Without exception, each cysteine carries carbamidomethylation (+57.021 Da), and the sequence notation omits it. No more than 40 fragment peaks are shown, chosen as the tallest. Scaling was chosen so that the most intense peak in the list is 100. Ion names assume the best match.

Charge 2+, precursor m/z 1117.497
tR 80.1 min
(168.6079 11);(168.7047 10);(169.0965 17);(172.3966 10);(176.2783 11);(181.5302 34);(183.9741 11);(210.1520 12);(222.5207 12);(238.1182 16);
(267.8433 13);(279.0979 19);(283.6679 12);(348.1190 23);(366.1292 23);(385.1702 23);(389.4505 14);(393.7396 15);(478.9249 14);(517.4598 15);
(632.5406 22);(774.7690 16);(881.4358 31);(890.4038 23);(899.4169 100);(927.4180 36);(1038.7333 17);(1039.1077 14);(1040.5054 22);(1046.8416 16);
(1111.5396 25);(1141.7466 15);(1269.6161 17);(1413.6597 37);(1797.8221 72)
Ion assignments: {"927.4180": "y7", "1040.5054": "y8", "1111.5396": "y9", "1269.6161": "y11", "1413.6597": "y13", "1797.8221": "y17", "899.4169": "y17^2+", "279.0979": "b2", "366.1292": "b3", "890.4038": "y17-H2O^2+", "348.1190": "b3-H2O", "169.0965": "internal AP", "385.1702": "internal PATD"}
Ranked matches:
1. YDSAPATDGSGTALGWT[+79.9663]VAWK - likely, 80%
Measured neutral mass: 2232.979 Da

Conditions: The sample was sourced from Homo sapiens. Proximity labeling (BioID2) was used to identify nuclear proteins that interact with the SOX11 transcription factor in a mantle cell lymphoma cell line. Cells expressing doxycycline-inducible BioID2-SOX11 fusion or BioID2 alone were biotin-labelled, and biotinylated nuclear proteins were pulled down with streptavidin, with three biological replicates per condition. The sample: strain: JVM2; material: nuclear protein extract; genotype: BioID2 only (control); treatment: doxycycline 0.1 ug/mL and biotin 50 uM; time: 24 h; extract: streptavidin pull-down of biotinylated proteins. Digestion: trypsin. MS instrument: Orbitrap Fusion Lumos | fragmentation: HCD.